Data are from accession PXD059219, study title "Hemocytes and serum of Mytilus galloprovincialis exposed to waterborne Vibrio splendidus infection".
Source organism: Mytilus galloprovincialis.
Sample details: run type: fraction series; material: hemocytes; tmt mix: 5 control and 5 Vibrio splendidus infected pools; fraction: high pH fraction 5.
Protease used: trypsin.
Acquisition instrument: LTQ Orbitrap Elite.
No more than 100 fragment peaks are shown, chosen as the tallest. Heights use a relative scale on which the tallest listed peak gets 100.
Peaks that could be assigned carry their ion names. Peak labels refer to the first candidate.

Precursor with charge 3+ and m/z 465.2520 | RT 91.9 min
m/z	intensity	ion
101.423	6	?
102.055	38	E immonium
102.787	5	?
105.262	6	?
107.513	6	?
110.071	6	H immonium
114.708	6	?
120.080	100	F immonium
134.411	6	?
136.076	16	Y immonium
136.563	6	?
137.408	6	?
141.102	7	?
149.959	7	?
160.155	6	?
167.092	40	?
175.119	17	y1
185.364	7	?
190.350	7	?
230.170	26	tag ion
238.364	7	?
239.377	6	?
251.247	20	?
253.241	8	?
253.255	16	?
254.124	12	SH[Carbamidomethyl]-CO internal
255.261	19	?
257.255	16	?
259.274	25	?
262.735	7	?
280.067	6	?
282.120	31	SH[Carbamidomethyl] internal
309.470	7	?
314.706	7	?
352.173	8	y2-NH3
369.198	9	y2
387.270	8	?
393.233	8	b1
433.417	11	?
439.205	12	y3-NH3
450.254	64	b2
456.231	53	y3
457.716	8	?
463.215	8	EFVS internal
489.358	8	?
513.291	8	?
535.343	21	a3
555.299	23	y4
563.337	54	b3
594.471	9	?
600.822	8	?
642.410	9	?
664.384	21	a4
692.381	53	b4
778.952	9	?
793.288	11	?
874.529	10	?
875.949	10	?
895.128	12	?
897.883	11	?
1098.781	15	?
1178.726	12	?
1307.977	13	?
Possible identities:
#1 [TMT6plex]-YGLEFVSH[Carbamidomethyl]R (strong)
Molecular formula: C61[13C]4H97N16[15N]O17 | Monoisotopic mass: 1392.7353 Da | Precursor error: -0.8 ppm | Bond coverage: 8 of 8 | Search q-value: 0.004 | Protein match: Transglutaminase-like domain-containing protein (MGAL_10B086807, A0A8B6H439) | Species: Mytilus galloprovincialis | Measured neutral mass: 1392.734 Da | Stretches of unproven order: none